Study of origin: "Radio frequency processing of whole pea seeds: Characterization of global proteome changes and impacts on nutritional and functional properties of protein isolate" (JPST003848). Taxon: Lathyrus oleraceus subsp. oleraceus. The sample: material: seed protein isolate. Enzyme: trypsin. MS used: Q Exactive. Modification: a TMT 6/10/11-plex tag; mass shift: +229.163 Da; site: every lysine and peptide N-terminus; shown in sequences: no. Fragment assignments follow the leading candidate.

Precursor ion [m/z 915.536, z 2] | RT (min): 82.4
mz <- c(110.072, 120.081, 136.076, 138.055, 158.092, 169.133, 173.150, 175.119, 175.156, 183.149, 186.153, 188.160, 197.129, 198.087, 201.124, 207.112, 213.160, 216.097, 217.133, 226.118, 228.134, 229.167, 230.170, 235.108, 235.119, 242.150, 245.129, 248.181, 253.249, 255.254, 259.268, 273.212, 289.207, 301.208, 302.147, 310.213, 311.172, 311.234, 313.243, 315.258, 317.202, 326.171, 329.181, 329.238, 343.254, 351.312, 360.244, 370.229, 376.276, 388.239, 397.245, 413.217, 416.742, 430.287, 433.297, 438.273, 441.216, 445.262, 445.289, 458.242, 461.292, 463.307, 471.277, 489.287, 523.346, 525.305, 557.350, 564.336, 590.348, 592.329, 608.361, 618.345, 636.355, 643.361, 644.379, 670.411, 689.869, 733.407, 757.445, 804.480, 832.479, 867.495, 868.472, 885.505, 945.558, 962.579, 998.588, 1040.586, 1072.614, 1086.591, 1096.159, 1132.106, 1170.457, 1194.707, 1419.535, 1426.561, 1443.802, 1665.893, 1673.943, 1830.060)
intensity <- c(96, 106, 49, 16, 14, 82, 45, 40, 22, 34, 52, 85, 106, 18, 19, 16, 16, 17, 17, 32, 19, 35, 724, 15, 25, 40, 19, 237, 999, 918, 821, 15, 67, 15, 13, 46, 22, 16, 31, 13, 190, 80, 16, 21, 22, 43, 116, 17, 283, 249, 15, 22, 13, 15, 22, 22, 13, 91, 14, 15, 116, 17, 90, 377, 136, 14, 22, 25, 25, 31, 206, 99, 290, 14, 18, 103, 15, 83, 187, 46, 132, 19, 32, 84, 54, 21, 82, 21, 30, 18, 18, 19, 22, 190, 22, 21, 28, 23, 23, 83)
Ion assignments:
  376.28 y1 +K
  523.35 y2 +F
  670.41 y3 +F
  757.45 y4 +S
  885.51 y5 +Q
  998.59 y6 +L
  1194.71 y8 +PV
  317.20 b1 +S
  388.24 b2 +A
  489.29 b3 +T
  636.36 b4 +F
  733.41 b5 +P
  832.48 b6 +V
  945.56 b7 +L
  867.50 y5-H2O
  868.47 y5-NH3
  370.23 b2-H2O
  471.28 b3-H2O
  618.35 b4-H2O
  289.21 a1
  360.24 a2
  461.29 a3
  608.36 a4
  804.48 a6
  1830.06 prec
  310.21 int. PVL
  311.17 int. LQS-H2O
  329.18 int. LQS
  438.27 int. PVLQ
  525.31 int. PVLQS
  120.08 Imm-F
  230.17 intact tag
Proposed peptide: SATFPVLQSFFK (very high, 99%)
Modifications: only the fixed ones; Theoretical neutral mass: 1829.0493 Da; Intensity explained: 47%; Bonds covered: 11 of 11; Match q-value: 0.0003; Protein match: Thioredoxin-like fold domain-containing protein (KIW84_072061, A0A9D4VMF1); Location: 112-123; Precursor neutral mass: 1829.057 Da